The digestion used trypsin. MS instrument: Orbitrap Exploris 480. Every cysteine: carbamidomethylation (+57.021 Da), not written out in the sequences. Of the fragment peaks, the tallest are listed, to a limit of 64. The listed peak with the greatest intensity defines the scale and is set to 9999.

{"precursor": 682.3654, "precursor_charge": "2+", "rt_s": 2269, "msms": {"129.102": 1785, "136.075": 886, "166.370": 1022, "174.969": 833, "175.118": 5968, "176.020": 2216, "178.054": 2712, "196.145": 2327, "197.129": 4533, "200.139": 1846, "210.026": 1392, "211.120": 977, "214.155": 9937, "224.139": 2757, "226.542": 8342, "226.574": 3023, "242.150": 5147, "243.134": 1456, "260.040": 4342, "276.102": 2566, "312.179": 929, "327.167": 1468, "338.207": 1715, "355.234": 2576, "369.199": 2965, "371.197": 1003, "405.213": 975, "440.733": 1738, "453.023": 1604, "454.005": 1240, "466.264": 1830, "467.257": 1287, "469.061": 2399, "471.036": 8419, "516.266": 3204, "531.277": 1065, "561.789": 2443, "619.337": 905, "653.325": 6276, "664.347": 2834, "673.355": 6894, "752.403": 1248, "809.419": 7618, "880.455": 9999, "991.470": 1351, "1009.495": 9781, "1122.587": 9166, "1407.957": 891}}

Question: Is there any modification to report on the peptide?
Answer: No reportable modification.

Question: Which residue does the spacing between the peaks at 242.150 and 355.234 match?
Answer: Between the peaks lies a gap of 113.084, matching leucine or isoleucine (L/I), for which the residue mass is 113.084.

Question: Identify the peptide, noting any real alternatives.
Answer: QLLEAGVHFGHR [99%]

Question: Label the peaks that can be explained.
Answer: [(175.118, "y1"), (312.179, "y2"), (369.199, "y3"), (516.266, "y4"), (653.325, "y5"), (752.403, "y6"), (809.419, "y7"), (405.213, "y7²⁺"), (880.455, "y8"), (440.733, "y8²⁺"), (1009.495, "y9"), (1122.587, "y10"), (561.789, "y10²⁺"), (242.150, "b2"), (355.234, "b3"), (991.470, "y9-H2O"), (224.139, "b2-H2O"), (338.207, "b3-NH3"), (466.264, "b4-H2O"), (467.257, "b4-NH3"), (214.155, "a2"), (673.355, "p-H2O²⁺"), (243.134, "internal LE")]

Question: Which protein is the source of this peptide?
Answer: Small ribosomal subunit protein uS2 (rpsB, H9UEI6), residues 8 to 19.

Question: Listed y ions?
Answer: y1, y2, y3, y4, y5, y6, y7, y8, y9 and y10.

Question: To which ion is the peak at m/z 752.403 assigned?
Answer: The peak at m/z 752.403 belongs to y6, i.e. the last 6 residues (VHFGHR), charge 1+.

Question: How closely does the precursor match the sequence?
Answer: theoretical_mz=682.3651; error=+0.4 ppm.